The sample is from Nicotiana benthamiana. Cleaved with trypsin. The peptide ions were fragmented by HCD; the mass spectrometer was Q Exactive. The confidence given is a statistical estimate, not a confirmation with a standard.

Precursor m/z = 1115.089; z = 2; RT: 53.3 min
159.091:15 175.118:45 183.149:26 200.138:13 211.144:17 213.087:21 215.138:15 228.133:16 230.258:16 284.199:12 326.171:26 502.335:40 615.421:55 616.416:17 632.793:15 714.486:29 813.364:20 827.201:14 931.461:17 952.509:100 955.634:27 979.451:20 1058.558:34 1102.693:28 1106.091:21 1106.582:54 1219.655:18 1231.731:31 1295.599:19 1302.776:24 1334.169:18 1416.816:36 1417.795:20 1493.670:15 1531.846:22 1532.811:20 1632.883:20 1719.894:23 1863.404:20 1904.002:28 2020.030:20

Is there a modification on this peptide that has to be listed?
No, none.

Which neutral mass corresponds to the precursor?
2228.163 Da, from (m/z − 1.00728) × 2.

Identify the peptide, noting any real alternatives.
LPDPSSTDNAEFQLVLTIIR (0.99)

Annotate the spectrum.
175.118 (y1), 183.149 (a2), 211.144 (b2), 213.087 (int. PD), 215.138 (int. LT), 326.171 (b3), 502.335 (y4), 615.421 (y5), 714.486 (y6), 813.364 (b8), 952.509 (y17^2+), 955.634 (y8), 1058.558 (y19^2+), 1102.693 (y9), 1106.091 (p-H2O^2+), 1106.582 (p-NH3^2+), 1231.731 (y10), 1302.776 (y11), 1416.816 (y12), 1531.846 (y13), 1632.883 (y14), 1719.894 (y15), 1904.002 (y17)

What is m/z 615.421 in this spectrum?
You are looking at y5 at m/z 615.421, which corresponds to the last 5 residues (LTIIR), charge 1+.

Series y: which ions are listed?
y1, y4, y5, y6, y8, y9, y10, y11, y12, y13, y14, y15, y17 and y19.

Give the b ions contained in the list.
b2, b3 and b8.

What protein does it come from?
Adenosylhomocysteinase (LOC104235111, A0A1U7XBS1, Nicotiana sylvestris), residues 163 to 182 (not unique: other genes encoding it, 1).